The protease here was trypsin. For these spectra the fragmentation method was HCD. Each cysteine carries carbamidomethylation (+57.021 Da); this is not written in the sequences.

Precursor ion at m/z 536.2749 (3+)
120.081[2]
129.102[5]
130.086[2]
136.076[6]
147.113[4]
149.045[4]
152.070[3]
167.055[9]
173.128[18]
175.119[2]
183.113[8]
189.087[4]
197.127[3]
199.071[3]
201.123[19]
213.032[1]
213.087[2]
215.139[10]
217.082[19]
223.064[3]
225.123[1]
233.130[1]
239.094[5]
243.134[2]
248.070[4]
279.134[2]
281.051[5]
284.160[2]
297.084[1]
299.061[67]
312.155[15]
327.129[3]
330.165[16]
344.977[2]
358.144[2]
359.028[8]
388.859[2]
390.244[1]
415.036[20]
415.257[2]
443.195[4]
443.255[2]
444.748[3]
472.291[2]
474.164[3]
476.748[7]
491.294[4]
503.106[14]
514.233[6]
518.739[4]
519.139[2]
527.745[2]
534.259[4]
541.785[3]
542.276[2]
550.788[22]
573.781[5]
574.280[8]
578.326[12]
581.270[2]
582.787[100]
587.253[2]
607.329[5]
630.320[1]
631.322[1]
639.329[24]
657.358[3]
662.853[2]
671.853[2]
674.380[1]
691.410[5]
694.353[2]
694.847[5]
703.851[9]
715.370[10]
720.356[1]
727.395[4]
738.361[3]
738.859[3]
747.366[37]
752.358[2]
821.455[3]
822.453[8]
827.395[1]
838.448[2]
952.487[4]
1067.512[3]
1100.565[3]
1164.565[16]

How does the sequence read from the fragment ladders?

In neutral form, the 3+ precursor at m/z 536.2749 has a mass of 1605.803 Da.

The y ladder begins at 19.018 (water plus a proton) and is read from the C-terminus:
y1 147.113: +128.095 = K
y3 390.244: +243.131 = possibly D + K, or R + S
y4 491.294: +101.050 = T
y5 578.326: +87.032 = S
y6 691.410: +113.084 = L/I
y7 838.448: +147.038 = M(+15.99)
y8 952.487: +114.039 = N
y9 1067.512: +115.025 = D
y10 1164.565: +97.053 = P
The whole peptide (MH+) lies 442.25 above the last y ion, matching a stretch of undetermined residues

The b ions, taken from the N-terminus, build up from a proton (1.007):
b2 201.123: +200.116 = possibly L/I + S, or T + V
b3 330.165: +129.042 = E

Given the precursor mass, the b ion at 330.165 and the y ion at 1164.565 break bonds that are 113.09 apart: L/I

That gives <200.116>ELPDNM[Oxidation]LST<243.131>K; these steps do not settle the rest. L stands for leucine or isoleucine, which have the same mass.

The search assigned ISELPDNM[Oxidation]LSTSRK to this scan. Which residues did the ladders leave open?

200.116 = IS (calculated 200.116)
243.131 = SR (calculated 243.133)
Calculated mass 1605.803 Da; observed 1605.803 Da.

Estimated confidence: 99%
What each peak is: [(129.10, "y1-H2O"), (130.09, "y1-NH3"), (147.11, "y1"), (173.13, "a2"), (183.11, "b2-H2O"), (189.09, "internal-ST"), (199.07, "internal-SE-H2O"), (201.12, "b2"), (213.09, "internal-PD"), (215.14, "internal-EL-CO"), (217.08, "internal-SE"), (225.12, "internal-EL-H2O"), (243.13, "internal-EL"), (312.16, "b3-H2O"), (327.13, "internal-PDN"), (330.17, "b3"), (390.24, "y3"), (444.75, "y8-CH4SO 2+"), (474.16, "internal-PDNM[Oxidation]"), (476.75, "y8 2+"), (491.29, "y4"), (534.26, "y9 2+"), (550.79, "y10-CH4SO 2+"), (573.78, "y10-H2O 2+"), (574.28, "y10-NH3 2+"), (578.33, "y5"), (582.79, "y10 2+"), (587.25, "internal-PDNM[Oxidation]L"), (607.33, "y11-CH4SO 2+"), (630.32, "y11-H2O 2+"), (639.33, "y11 2+"), (671.85, "y12-CH4SO 2+"), (674.38, "y6-NH3"), (691.41, "y6"), (694.85, "y12-H2O 2+"), (703.85, "y12 2+"), (715.37, "y13-CH4SO 2+"), (738.36, "y13-H2O 2+"), (738.86, "y13-NH3 2+"), (747.37, "y13 2+"), (838.45, "y7"), (952.49, "y8"), (1067.51, "y9"), (1100.57, "y10-CH4SO"), (1164.57, "y10")]